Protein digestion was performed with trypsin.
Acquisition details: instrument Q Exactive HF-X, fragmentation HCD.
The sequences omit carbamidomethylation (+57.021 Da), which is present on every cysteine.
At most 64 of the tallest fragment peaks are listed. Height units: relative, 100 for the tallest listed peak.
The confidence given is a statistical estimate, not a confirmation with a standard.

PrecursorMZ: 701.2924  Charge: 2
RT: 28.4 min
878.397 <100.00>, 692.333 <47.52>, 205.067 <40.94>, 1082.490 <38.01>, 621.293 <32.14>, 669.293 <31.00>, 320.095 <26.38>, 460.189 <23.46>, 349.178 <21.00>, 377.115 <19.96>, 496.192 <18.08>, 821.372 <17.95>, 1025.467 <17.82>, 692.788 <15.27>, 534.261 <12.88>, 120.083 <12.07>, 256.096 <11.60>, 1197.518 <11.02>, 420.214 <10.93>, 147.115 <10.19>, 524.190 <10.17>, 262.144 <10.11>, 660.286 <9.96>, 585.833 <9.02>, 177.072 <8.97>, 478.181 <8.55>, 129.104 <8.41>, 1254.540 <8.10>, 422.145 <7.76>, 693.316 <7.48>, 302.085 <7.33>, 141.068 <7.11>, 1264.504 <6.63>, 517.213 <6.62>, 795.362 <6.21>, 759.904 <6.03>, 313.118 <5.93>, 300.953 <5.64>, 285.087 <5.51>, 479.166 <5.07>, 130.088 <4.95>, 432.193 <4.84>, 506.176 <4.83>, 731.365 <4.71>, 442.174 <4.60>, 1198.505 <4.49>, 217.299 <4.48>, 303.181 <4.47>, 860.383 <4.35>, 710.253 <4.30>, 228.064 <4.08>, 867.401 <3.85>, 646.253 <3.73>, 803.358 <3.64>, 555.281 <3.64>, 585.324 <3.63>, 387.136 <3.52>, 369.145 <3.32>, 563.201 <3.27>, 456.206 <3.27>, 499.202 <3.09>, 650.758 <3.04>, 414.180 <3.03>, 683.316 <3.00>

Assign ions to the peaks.
ion	m/z
y1	147.115
y2	262.144
y3	349.178
y4	420.214
y5	534.261
y6	621.293
y7	692.333
y8	821.372
y9	878.397
y10	1025.467
y11	1082.490
y12	1197.518
y13	1254.540
b2	205.067
b3	320.095
b4	377.115
b5	524.190
b7	710.253
y1-18	129.104
y1-17	130.088
y8-18	803.358
y9-18	860.383
b2-64	141.068
b3-64	256.096
b3-18	302.085
b4-64	313.118
b5-64	460.189
b5-18	506.176
b6-64	517.213
b6-18	563.201
b7-64	646.253
a2	177.072
a5	496.192
prec-64^2	669.293
imm(F)	120.083

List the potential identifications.
M[+15.9949]GDGFGEASNASDK - 0.99

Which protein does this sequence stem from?
DUF3533 domain-containing protein (CNY62_10270, A0A291C051, Brochothrix thermosphacta), residues 177 to 190.

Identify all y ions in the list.
y1, y2, y3, y4, y5, y6, y7, y8, y9, y10, y11, y12 and y13.

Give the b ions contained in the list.
b2, b3, b4, b5 and b7.